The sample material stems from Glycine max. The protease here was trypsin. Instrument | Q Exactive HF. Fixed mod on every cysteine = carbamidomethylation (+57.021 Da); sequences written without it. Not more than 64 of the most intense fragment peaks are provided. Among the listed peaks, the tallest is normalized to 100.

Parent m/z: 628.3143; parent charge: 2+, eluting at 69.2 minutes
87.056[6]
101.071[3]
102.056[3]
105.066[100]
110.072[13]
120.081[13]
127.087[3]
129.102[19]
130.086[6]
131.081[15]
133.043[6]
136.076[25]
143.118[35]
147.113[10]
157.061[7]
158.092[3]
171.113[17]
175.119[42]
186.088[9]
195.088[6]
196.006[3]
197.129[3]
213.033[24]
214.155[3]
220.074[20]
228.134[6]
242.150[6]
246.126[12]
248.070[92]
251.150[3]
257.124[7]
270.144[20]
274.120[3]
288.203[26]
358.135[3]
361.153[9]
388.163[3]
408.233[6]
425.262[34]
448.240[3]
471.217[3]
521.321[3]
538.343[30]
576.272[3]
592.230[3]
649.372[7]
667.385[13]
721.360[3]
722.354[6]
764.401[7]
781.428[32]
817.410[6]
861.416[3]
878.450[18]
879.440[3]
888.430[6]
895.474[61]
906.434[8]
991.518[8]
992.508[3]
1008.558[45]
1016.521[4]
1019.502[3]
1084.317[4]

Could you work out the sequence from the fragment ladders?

Precursor m/z 628.3143, charge 2+, neutral mass 1254.614 Da.

Beginning at water plus a proton (19.018), read the y ions from the C-terminus:
y1 175.119: +156.101 = R
y2 288.203: +113.084 = L/I
y3 425.262: +137.059 = H
y4 538.343: +113.081 = L/I
y5 667.385: +129.042 = E
y6 781.428: +114.043 = N
y7 895.474: +114.046 = N
y8 1008.558: +113.084 = L/I
From the last y ion up to MH+: 247.06 = a gap that fits C(+57.02) + S (order open)

From the N-terminus, the b series, with one proton (1.007) as its origin:
b2 248.070: +247.063 = a gap that fits C(+57.02) + S (order open)
b3 361.153: +113.083 = L/I

That gives (247.063 Da)LNNELHLR; these steps do not settle the rest. L = Leu or Ile.

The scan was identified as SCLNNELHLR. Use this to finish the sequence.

247.063 Da is SC[+57.0215], whose residues add up to 247.063.
Whole peptide: calculated 1254.614 Da, measured 1254.614.

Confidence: very high, 99%
Fragment ions: imm(N) = 87.056 | imm(E) = 102.056 | imm(H) = 110.072 | imm(C(cam)) = 133.043 | y(1)-NH3 = 158.092 | y(1) = 175.119 | a(2) = 220.074 | int. LN = 228.134 | int. CL-CO = 246.126 | b(2) = 248.070 | int. LH = 251.150 | int. CL = 274.120 | y(2) = 288.203 | int. NNE = 358.135 | b(3) = 361.153 | int. CLN = 388.163 | y(3)-NH3 = 408.233 | y(3) = 425.262 | y(7)++ = 448.240 | int. LNNE = 471.217 | y(4)-NH3 = 521.321 | y(4) = 538.343 | y(5)-H2O = 649.372 | y(5) = 667.385 | y(6)-NH3 = 764.401 | y(6) = 781.428 | y(7)-NH3 = 878.450 | y(7) = 895.474 | y(8) = 1008.558